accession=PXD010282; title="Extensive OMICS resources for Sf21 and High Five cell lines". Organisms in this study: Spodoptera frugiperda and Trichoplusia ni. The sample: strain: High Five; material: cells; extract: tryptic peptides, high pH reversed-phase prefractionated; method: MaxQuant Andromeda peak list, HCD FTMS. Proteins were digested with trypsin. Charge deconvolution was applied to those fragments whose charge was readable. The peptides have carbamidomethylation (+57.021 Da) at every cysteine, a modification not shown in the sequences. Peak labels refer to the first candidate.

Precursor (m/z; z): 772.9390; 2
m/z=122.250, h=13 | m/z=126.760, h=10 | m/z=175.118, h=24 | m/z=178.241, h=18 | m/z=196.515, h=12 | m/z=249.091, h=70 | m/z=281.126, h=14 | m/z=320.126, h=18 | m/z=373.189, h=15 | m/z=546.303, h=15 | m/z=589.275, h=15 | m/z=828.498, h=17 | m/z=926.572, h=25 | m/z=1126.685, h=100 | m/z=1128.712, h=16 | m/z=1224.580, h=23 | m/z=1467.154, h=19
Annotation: 175.118 (y1), 926.572 (y8), 1126.685 (y10), 249.091 (b2), 320.126 (b3)
Candidates, best first: {"M(+15.99)TAVSIVSPLELIR": "probable"}
Modifications: oxidation on M1
Backbone bonds with an ion: 5 of 13
Protein: Solute carrier family 25 member 40-like isoform X1 (LOC113496961, A0A7E5VV01)
Position in protein: 154-167
Species: Trichoplusia ni